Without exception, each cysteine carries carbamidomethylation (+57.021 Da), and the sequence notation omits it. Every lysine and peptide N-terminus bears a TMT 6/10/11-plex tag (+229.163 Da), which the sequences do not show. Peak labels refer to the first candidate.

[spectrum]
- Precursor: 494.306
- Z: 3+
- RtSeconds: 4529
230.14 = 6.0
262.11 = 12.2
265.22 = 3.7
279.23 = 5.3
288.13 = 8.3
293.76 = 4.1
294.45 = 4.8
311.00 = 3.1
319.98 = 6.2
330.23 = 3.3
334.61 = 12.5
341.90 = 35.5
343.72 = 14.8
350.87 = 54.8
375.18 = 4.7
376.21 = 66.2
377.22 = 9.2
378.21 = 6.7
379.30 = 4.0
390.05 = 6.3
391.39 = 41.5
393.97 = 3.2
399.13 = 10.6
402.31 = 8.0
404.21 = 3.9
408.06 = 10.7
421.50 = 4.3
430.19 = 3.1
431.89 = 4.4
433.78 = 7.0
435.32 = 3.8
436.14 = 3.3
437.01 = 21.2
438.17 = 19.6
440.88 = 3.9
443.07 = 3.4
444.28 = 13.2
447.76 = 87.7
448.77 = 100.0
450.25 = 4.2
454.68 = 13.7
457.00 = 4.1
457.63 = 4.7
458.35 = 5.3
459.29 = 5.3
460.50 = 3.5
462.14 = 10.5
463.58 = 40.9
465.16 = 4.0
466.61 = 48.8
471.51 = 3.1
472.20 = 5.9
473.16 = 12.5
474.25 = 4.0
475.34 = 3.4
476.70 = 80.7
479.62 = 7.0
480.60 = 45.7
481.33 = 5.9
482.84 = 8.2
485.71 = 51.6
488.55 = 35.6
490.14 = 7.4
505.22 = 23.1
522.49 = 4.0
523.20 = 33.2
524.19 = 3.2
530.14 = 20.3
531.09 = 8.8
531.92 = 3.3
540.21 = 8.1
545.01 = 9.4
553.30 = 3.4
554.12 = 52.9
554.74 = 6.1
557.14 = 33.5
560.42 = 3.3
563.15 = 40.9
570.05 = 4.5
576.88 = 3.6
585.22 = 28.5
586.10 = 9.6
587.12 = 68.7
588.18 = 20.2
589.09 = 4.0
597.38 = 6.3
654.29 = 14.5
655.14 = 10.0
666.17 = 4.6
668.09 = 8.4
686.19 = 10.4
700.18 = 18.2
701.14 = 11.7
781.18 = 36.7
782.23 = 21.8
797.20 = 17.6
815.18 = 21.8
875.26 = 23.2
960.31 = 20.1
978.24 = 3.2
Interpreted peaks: 288.13 is y2 | 402.31 is y3 | 530.14 is y4 | 587.12 is y5 | 700.18 is y6 | 350.87 is y6 2+ | 448.77 is y8 2+ | 505.22 is y9 2+ | 472.20 is b2 | 585.22 is b3 | 781.18 is b5 | 391.39 is b5 2+ | 447.76 is b6 2+ | 476.70 is b7 2+ | 540.21 is b8 2+ | 444.28 is a2 | 557.14 is a3 | 654.29 is a4 or b10 2+ | 488.55 is p-H2O 3+ | 531.09 is y4 M+1 | 586.10 is b3 M+1 | 588.18 is y5 M+1 | 782.23 is b5 M+1
First choice: ELLPVIGQNLR
ID confidence: very high, 99%
Other candidates: none in contention
Formula: C64[13C]4H118N17[15N]O18; Calculated monoisotopic mass: 1479.8976 Da; Intensity explained: 45%; Cleavages seen: 7 of 10; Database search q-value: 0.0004; Order not fixed by the main ion series: E1-L2, P4-V5, L10-R11

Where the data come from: The biological material was derived from Mus musculus. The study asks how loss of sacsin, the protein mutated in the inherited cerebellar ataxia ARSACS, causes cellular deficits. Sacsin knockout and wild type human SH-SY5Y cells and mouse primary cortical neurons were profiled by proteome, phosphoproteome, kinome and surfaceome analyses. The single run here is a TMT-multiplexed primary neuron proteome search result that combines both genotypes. Digestion protease: trypsin. Fragmentation: CID. The fragment scans are low resolution (about ±0.5 m/z).